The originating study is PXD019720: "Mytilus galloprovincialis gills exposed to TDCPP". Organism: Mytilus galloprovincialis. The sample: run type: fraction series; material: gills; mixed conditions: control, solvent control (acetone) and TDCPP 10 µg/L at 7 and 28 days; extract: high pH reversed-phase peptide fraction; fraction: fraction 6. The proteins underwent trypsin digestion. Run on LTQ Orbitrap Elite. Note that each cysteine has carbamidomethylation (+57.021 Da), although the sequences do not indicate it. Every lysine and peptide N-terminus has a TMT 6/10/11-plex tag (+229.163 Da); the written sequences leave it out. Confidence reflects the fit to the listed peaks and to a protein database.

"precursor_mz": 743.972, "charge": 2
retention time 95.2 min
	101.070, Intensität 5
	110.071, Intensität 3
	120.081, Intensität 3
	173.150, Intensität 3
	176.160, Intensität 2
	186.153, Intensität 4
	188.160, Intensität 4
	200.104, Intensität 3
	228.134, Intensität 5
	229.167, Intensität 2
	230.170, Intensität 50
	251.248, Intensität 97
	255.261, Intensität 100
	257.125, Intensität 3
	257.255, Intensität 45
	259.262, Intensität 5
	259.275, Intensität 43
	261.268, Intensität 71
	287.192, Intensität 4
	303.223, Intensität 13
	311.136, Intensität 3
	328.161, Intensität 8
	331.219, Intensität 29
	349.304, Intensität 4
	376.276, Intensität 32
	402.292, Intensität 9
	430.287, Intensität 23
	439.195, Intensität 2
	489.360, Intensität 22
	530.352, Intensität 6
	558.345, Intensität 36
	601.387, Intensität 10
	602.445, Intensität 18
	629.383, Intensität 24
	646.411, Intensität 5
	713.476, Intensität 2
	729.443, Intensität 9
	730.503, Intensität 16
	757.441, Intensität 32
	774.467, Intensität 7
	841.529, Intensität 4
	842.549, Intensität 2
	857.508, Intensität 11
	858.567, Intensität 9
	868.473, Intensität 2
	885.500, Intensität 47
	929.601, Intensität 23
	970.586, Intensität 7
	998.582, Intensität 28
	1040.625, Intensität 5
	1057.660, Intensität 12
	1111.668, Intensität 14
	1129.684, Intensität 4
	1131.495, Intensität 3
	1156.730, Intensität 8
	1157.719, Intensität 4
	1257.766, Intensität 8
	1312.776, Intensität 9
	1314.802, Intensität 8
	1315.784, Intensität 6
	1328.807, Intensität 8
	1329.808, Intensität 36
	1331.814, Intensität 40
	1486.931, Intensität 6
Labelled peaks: immonium Q (101.070) | whole tag (230.170) | a1 (303.223) | int. QAQ (328.161) | b1 (331.219) | y1 (376.276) | a2 (402.292) | b2 (430.287) | y2 (489.360) | a3 (530.352) | b3 (558.345) | a4 (601.387) | y3 (602.445) | b4 (629.383) | y4-NH3 (713.476) | a5 (729.443) | y4 (730.503) | b5 (757.441) | y5-NH3 (841.529) | a6 (857.508) | y5 (858.567) | b6-NH3 (868.473) | b6 (885.500) | y6 (929.601) | a7 (970.586) | b7 (998.582) | y7-NH3 (1040.625) | y7 (1057.660) | b8 (1111.668) | y8 (1156.730) | precursor (1486.931)
Candidates, best first:
- TVQAQQIIK	very strong
PTMs: only the fixed ones
Explained intensity: 49%
Bonds covered: 8 of 8
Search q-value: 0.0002